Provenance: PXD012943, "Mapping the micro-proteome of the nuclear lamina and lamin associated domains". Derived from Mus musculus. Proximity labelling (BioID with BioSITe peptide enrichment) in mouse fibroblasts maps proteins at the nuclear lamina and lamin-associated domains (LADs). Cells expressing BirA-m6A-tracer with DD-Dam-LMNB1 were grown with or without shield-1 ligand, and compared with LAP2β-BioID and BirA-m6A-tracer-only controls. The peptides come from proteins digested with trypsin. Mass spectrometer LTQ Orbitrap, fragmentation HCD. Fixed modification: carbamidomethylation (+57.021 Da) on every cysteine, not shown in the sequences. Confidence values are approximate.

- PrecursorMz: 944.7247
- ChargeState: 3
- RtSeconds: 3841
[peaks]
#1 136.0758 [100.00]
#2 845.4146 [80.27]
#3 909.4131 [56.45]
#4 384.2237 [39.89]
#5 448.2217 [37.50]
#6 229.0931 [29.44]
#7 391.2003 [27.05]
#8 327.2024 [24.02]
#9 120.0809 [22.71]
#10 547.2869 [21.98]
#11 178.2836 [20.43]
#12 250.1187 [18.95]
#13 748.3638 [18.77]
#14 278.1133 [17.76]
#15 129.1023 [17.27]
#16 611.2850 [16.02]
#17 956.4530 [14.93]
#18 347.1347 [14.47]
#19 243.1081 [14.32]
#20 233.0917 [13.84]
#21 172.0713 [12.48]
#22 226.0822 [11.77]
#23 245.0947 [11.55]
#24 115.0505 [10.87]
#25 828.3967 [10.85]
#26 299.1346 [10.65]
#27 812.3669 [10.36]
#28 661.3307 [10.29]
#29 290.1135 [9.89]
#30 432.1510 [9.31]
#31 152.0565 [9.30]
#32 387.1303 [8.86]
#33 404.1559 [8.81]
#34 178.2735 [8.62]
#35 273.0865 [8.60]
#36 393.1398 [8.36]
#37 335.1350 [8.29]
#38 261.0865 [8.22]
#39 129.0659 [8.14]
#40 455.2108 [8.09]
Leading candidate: GGNYGSGSYNDFGNYNQQPSNYGPM(ox)K
Confidence: 90%
Modified residues: oxidation on M25
Precursor error: +0.2 ppm
Matched intensity: 80%
Taxon: Mus musculus
Peptide ends: one end was not made by the enzyme
Residues whose order the peaks leave open: Y4-Q18, S20-N21, P24-K26
Matched peaks:
- 115.0505: b2
- 120.0809: Imm-F
- 129.1023: y1-18
- 136.0758: Imm-Y
- 172.0713: internal-GN
- 229.0931: b3
- 243.1081: internal-NQ
- 245.0947: internal-PM(ox)
- 250.1187: internal-NY-28
- 278.1133: internal-NY
- 299.1346: internal-PSN
- 327.2024: y3-64
- 335.1350: internal-GNY
- 384.2237: y4-64
- 391.2003: y3
- 393.1398: internal-YND
- 432.1510: b5-17
- 448.2217: y4
- 455.2108: y8^2
- 547.2869: y5-64
- 611.2850: y5
- 661.3307: y6-64
- 748.3638: y7-64
- 812.3669: y7
- 845.4146: y8-64
- 909.4131: y8